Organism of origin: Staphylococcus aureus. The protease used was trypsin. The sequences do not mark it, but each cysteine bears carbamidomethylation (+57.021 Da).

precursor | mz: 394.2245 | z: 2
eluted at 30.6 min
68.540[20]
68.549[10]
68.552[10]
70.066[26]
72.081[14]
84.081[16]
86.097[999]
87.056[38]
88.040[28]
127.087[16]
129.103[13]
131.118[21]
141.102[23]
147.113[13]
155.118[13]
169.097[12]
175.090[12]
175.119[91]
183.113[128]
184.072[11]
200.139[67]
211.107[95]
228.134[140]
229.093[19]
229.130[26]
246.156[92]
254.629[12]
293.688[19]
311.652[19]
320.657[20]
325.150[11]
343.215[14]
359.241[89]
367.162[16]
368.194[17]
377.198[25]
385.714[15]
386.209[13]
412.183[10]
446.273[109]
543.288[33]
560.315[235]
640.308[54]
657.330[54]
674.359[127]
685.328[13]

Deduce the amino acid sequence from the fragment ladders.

The 2+ precursor ion, m/z 394.2245, has neutral mass 786.434 Da.

The y series goes from the C-terminus, and its starting value is water plus a proton (19.018):
y1 175.119: +156.101 = R
y2 246.156: +71.037 = A
y3 359.241: +113.085 = L/I
y4 446.273: +87.032 = S
y5 560.315: +114.042 = N
y6 674.359: +114.044 = N
What remains between the final y ion and the whole peptide (MH+)? 113.08 = L/I

Peptide matched to the spectrum: LNNSLAR, computed mass 786.435 Da. These steps cannot tell L from I.

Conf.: 99%
Interpreted peaks: 86.097 immonium L/I, 560.315 y5+, 228.134 b2+, 674.359 y6+, 446.273 y4+, 211.107 b2-NH3+, 246.156 y2+, 175.119 y1+, 359.241 y3+, 200.139 a2+, 657.330 y6-NH3+, 87.056 immonium N, 543.288 y5-NH3+, 229.130 y2-NH3+, 229.093 int NN, 385.714 parent-NH3++, 325.150 b3-NH3+, 412.183 b4-NH3+